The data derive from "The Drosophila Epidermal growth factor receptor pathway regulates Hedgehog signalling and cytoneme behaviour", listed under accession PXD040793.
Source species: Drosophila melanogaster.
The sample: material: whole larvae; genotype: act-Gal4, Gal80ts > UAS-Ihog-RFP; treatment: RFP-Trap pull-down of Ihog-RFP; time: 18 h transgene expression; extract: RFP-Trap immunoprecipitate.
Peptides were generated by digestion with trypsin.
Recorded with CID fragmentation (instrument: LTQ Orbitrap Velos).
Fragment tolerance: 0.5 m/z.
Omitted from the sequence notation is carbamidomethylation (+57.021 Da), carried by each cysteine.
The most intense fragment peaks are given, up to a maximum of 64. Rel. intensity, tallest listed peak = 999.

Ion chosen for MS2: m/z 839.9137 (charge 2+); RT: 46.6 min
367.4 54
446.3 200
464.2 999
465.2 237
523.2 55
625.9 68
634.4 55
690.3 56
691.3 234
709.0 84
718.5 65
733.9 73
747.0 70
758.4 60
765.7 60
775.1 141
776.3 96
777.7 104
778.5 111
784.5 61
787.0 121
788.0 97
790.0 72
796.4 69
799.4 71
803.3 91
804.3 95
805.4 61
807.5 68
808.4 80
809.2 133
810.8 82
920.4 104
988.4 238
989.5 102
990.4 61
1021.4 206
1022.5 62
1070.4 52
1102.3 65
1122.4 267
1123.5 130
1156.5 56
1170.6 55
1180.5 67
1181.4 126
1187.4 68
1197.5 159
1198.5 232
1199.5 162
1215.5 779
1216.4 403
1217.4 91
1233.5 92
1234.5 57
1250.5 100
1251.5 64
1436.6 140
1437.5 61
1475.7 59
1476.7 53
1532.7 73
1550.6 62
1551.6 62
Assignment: KNWQTTNDNIPYGK
Certainty: firm, 99%
Mods: none
Elemental formula: C74H111N21O24
Share of listed intensity explained: 64%
Cleavages seen: 10 of 13
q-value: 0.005
Explained peaks: 464.2 (y4); 691.3 (y6); 920.4 (y8); 1021.4 (y9); 1122.4 (y10); 1250.5 (y11); 625.9 (y11++); 1436.6 (y12); 1550.6 (y13); 988.4 (b8); 1102.3 (b9); 1215.5 (b10); 1475.7 (b12); 1233.5 (y11-NH3); 1197.5 (b10-H2O); 1198.5 (b10-NH3); 1187.4 (a10); 465.2 (y4 isotope); 989.5 (b8 isotope); 1022.5 (y9 isotope); 1123.5 (y10 isotope); 1199.5 (b10-NH3 isotope); 1216.4 (b10 isotope); 1234.5 (y11-NH3 isotope); 1251.5 (y11 isotope); 1437.5 (y12 isotope); 1476.7 (b12 isotope); 1551.6 (y13 isotope)